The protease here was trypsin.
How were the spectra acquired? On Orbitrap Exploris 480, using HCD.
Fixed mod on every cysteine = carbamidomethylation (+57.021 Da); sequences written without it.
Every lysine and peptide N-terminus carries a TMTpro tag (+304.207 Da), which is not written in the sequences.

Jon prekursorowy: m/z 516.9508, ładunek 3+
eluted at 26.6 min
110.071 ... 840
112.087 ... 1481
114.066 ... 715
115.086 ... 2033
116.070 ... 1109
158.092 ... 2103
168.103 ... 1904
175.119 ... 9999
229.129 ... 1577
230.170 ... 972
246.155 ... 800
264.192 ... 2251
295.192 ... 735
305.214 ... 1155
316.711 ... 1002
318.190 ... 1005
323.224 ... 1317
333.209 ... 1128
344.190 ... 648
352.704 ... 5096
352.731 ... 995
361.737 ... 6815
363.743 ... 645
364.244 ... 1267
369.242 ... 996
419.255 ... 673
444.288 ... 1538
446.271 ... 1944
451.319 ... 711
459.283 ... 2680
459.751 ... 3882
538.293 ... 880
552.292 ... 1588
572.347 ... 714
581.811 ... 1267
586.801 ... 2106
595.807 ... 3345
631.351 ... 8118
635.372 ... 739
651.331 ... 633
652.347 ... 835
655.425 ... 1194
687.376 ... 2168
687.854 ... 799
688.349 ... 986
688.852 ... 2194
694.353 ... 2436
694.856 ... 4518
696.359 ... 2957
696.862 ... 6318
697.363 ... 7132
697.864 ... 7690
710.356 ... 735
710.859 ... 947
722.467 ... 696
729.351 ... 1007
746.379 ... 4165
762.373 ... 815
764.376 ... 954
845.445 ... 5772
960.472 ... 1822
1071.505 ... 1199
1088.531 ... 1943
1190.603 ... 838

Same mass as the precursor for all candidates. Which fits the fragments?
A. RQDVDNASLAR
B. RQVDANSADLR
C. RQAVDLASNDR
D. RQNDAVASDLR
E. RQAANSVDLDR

The peptide is RQDVDNASLAR (A). Match counts for b and y ions: 15 for A, 6 for B, 4 for C, 4 for D and 4 for E.

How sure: 0.99
Assigned peaks: imm R-NH3 = 112.087 | y1-NH3 = 158.092 | y1 = 175.119 | y2-NH3 = 229.129 | y2 = 246.155 | b2 2+ = 295.192 | tag ion = 305.214 | b3-NH3 2+ = 344.190 | b3 2+ = 352.704 | y4 = 446.271 | b5 2+ = 459.751 | b7 2+ = 552.292 | b2-NH3 = 572.347 | b8-H2O 2+ = 586.801 | b8 2+ = 595.807 | y6 = 631.351 | b9 2+ = 652.347 | b3-NH3 = 687.376 | y7-NH3 = 729.351 | y7 = 746.379 | y8 = 845.445 | y9 = 960.472 | y10-NH3 = 1071.505 | y10 = 1088.531 | b8 = 1190.603